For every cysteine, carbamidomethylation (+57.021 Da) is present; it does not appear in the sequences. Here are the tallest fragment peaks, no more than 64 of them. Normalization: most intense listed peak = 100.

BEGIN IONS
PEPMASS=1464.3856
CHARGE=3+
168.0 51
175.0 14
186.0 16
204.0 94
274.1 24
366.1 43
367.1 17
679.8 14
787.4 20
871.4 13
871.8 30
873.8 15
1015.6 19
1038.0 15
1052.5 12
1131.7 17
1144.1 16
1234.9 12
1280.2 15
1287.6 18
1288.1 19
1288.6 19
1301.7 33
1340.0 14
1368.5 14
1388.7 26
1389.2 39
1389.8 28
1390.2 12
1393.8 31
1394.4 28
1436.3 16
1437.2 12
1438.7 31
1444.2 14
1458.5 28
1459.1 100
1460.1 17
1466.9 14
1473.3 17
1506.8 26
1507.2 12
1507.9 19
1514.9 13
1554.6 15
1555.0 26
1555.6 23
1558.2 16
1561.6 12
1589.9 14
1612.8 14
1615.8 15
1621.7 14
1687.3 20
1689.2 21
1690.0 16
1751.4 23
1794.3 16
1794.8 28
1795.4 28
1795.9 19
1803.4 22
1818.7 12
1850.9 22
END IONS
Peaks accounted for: 1393.8 = y37+++, 1438.7 = y26++, 1794.8 = y32++, 1458.5 = precursor-H2O+++, 1388.7 = y25++, 1506.8 = y27++, 274.1 = y2, 1850.9 = y33++, 1689.2 = b30++, 1687.3 = y30++, 787.4 = y7, 1288.1 = y23++, 1015.6 = y9, 1144.1 = y20++, 1615.8 = b14, 1038.0 = y18++, 1621.7 = y29++, 175.0 = y1, 871.4 = y15++
First choice: VLYDAELSQMQTHVSDTSVVLSMDNNRNLDLDSIIAEVR [90%]
Modified residues: none
Chemical formula: C185H304N52O67S2
Calculated mass: 4390.1421 Da
Error: -1.6 ppm
Explained intensity: 28%
Backbone bonds with an ion: 16 of 38
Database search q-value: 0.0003
Protein: Keratin, type II cytoskeletal 4 (KRT4, P19013)
Location: 274-312
Organism: Homo sapiens

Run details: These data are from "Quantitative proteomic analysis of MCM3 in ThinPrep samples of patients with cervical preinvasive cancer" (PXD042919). organism=Homo sapiens. The digestion used trypsin. The fragment scans are low resolution (about ±0.5 m/z).